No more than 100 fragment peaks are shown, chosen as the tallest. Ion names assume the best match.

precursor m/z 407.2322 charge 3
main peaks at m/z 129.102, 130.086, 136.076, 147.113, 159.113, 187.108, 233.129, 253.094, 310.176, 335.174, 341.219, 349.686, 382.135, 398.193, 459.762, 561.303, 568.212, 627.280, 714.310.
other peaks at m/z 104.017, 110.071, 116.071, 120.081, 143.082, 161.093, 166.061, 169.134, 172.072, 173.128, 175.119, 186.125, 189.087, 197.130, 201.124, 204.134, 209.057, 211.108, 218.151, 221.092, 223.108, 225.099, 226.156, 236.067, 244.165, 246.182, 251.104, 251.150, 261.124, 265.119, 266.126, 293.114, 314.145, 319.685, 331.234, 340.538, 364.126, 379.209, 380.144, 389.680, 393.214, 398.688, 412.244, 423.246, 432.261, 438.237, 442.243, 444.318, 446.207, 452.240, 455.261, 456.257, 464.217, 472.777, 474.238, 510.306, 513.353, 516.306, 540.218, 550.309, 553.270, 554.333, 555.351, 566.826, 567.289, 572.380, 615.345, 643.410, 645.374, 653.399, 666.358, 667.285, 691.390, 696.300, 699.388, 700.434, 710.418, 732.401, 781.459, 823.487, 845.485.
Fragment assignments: 147.113: y(1) +K | 244.165: y(2) +P | 341.219: y(3) +P | 455.261: y(4) +N | 554.333: y(5) +V | 653.399: y(6) +V | 781.459: y(7) +Q | 459.762: y(8)^2 +H | 516.306: y(9)^2 +I | 566.826: y(10)^2 +T | 189.087: b(2) +ST | 567.289: b(5) +IHQ | 666.358: b(6) +V | 129.102: y(1)-18 | 130.086: y(1)-17 | 226.156: y(2)-18 | 438.237: y(4)-17 | 161.093: a(2) | 379.209: IHQ internal | 110.071: imm. H
What it could be:
  STIHQVVNPPK, 0.99
PTMs: none
Chemical formula: C54H90N16O16
Share of listed intensity explained: 27%
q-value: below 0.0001
From protein: 2OG-Fe(II) oxygenase (Celly_2923, F0RC76)
Location: 248-258
Measured neutral mass: 1218.675 Da
Residues the ladder does not order: none
Probable co-eluting peptide: NGAQILAK (2+), giving 172.072: b(2) | 218.151: y(2) | 331.234: y(3) | 444.318: y(4) | 572.380: y(5) | 643.410: y(6) | 700.434: y(7)

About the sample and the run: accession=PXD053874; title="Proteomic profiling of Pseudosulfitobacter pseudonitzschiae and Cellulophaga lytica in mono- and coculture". The study covers Cellulophaga lytica and Pseudosulfitobacter pseudonitzschiae. Experimental condition: material: cells from agar colonies; medium: RMAR agar (1.2% agar). Digestion was done with trypsin. MS instrument: Orbitrap Exploris 480 | fragmentation: HCD.